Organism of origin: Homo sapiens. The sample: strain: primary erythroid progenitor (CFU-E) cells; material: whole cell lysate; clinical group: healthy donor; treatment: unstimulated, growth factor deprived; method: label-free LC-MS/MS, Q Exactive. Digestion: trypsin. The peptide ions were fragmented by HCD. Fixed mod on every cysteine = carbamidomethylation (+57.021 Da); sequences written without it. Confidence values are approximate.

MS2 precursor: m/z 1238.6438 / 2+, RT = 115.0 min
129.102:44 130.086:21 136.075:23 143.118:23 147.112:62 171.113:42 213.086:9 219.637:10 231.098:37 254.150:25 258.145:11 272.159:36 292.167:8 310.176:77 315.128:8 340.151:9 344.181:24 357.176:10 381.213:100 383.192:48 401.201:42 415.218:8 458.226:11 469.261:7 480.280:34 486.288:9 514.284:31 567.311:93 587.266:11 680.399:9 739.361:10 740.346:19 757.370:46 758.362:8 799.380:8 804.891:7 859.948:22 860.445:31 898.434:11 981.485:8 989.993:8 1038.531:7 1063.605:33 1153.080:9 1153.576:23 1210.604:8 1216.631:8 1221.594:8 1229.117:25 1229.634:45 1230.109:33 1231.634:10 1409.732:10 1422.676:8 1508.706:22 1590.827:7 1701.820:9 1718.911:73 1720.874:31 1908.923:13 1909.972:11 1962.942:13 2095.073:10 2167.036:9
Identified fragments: {"y1": 147.112, "y2": 310.176, "y3": 381.213, "y4": 480.280, "y5": 567.311, "y6": 680.399, "y9": 1063.605, "y15": 1718.911, "y15++": 859.948, "y17++": 981.485, "y20++": 1153.080, "b2": 171.113, "b3": 272.159, "b4": 401.201, "b5": 514.284, "b7": 757.370, "b16++": 898.434, "b19": 2095.073, "y1-H2O": 129.102, "y1-NH3": 130.086, "b3-H2O": 254.150, "b4-H2O": 383.192, "b7-H2O": 739.361, "b7-NH3": 740.346, "b18-NH3++": 989.993, "a2": 143.118, "a5": 486.288, "prec-H2O++": 1229.117, "prec-NH3++": 1229.634, "internal TE-H2O": 213.086, "internal TE": 231.098, "internal SVA": 258.145, "internal TEL": 344.181, "internal ELN": 357.176, "internal TELN": 458.226, "imm(Y)": 136.075, "y15++ isotope": 860.445, "y20++ isotope": 1153.576}
Proposed peptides:
* AVTELNEPLSNEDRNLLSVAYK at M+1 (highly likely)
Modified residues: none
Elemental formula: C107H175N29O38
Calculated mass: 2474.2653 Da
Explained intensity: 81%
Backbone bonds with an ion: 12 of 21
From protein: 14-3-3 protein eta (YWHAH, Q04917)
Location: 29-50
Neutral mass: 2475.273 Da (M+1 peak)